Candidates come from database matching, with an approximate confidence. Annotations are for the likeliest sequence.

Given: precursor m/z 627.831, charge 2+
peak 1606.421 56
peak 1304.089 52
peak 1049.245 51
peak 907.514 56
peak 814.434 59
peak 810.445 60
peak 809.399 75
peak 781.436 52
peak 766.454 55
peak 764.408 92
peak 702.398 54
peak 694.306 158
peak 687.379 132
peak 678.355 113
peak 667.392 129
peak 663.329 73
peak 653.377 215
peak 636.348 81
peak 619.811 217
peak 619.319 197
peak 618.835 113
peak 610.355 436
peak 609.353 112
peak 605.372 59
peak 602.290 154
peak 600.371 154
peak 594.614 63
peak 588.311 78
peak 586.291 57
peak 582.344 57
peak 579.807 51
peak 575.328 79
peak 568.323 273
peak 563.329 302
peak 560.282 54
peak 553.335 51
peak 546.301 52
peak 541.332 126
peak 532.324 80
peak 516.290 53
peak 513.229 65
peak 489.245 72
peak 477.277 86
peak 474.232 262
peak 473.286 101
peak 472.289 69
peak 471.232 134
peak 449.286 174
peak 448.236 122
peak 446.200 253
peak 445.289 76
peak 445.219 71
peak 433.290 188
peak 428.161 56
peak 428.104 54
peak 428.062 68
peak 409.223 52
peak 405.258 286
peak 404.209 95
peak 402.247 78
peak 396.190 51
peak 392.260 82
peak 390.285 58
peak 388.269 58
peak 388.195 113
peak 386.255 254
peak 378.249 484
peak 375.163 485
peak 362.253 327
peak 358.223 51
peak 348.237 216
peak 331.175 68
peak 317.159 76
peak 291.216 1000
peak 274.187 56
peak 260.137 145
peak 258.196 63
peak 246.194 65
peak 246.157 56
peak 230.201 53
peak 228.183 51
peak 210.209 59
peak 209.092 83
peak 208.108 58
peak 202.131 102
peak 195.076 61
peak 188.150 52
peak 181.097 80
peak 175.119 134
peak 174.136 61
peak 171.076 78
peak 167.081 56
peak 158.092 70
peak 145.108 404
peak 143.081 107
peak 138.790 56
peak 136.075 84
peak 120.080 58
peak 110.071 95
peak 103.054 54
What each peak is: y1 +K[iTRAQ4plex] = 291.216 | y2 +A = 362.253 | y3 +A = 433.290 | y5 +GY = 653.377 | y6 +Q = 781.436 | b1 +[iTRAQ4plex]-D = 260.137 | b2 +D = 375.163 | b3 +V = 474.232 | b4 +Q = 602.290 | y1-NH3 = 274.187 | y5-NH3 = 636.348 | y6-NH3 = 764.408 | precursor-H2O++ = 618.835 | precursor-NH3++ = 619.319 | immonium Y = 136.075 | intact tag = 145.108
Match: [iTRAQ4plex]-DDVQGYAAK[iTRAQ4plex] - 99%
Mods: an iTRAQ 4-plex tag on the N-terminus and an iTRAQ 4-plex tag on K9; Calculated mass: 1253.6496 Da; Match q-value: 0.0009; Observed mass: 1253.647 Da; Order taken from the database: G5-Y6

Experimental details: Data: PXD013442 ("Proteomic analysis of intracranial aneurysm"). The sample was obtained from Homo sapiens. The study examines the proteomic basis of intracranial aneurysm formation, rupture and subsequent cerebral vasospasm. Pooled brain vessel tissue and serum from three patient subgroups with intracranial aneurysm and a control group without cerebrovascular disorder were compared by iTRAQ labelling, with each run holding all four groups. Proteolytic enzyme: trypsin. Acquisition: HCD on LTQ Orbitrap.